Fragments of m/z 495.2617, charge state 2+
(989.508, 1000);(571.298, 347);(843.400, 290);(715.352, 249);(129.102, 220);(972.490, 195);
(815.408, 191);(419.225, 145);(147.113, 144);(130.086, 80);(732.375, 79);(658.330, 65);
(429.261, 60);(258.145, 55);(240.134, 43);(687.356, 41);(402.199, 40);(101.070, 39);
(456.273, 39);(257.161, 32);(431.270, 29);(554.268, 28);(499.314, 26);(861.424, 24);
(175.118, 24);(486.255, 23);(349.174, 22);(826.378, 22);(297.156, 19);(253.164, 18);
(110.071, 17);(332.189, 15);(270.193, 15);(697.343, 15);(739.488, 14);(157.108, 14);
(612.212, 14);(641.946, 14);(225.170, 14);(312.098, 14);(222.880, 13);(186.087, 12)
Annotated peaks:
Q immonium: 101.070
y(1)-H2O: 129.102
y(1)-NH3: 130.086
y(1): 147.113
int(GQ): 186.087
b(2)-NH3: 253.164
y(2)-H2O: 257.161
y(2)-NH3: 258.145
b(2): 270.193
y(3): 332.189
b(6)-H2O++: 349.174
y(4)-NH3: 402.199
y(4): 419.225
b(3): 456.273
precursor-H2O++: 486.255
b(4)-NH3: 554.268
b(4): 571.298
b(5): 658.330
a(6): 687.356
b(6)-H2O: 697.343
b(6): 715.352
y(7)-H2O: 815.408
b(7)-NH3: 826.378
Match: RLWDSGQK - 99%
Monoisotopic mass: 988.5090 Da | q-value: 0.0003 | Order not fixed by the main ion series: R1-L2

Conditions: Experimental condition: material: cells. enzyme=trypsin. Source instrument: Orbitrap Fusion Lumos.